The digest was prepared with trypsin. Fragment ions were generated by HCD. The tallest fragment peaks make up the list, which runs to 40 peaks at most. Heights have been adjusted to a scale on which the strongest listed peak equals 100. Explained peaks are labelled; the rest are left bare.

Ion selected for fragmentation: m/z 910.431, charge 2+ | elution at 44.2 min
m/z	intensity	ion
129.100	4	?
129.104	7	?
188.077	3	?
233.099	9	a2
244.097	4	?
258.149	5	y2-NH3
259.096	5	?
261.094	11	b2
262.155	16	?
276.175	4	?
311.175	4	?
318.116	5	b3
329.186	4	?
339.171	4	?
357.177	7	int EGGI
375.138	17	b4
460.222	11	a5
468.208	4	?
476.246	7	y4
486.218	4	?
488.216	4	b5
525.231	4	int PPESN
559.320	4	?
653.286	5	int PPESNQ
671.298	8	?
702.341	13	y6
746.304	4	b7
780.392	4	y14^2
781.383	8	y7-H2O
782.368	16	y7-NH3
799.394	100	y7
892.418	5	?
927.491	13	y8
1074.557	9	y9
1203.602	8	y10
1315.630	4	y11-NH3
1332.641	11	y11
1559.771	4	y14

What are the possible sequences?
MEGGIEEFKPPESNQK (confident, 99%)

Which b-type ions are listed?
b2, b3, b4, b5 and b7.

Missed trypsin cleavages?
Count: 0.

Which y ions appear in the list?
y4, y6, y7, y8, y9, y10, y11 and y14.